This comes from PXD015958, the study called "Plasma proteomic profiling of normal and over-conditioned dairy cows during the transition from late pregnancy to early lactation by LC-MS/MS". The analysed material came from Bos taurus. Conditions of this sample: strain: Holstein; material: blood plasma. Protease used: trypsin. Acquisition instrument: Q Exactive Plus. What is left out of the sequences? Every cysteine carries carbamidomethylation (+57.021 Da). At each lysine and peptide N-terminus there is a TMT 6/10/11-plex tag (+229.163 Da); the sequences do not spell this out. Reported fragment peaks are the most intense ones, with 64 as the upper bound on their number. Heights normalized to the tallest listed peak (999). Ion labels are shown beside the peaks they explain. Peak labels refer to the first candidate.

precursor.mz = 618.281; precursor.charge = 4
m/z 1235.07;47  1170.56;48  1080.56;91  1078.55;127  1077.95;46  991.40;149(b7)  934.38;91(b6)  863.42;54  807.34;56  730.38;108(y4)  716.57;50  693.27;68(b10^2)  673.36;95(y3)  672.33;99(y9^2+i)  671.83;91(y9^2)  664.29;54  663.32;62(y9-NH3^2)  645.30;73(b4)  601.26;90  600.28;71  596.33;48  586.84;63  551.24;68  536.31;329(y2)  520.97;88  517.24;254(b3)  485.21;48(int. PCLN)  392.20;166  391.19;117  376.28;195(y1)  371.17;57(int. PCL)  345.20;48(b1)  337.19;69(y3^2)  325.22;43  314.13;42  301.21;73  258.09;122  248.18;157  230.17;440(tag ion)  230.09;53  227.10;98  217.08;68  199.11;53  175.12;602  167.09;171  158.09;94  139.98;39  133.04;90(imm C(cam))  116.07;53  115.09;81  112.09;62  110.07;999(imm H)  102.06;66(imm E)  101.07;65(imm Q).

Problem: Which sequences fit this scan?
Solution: DGDQCEGHPCLNQGHCK, almost certain, 99%

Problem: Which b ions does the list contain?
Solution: b1, b3, b4, b6, b7 and b10.

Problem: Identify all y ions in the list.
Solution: y1, y2, y3, y4 and y9.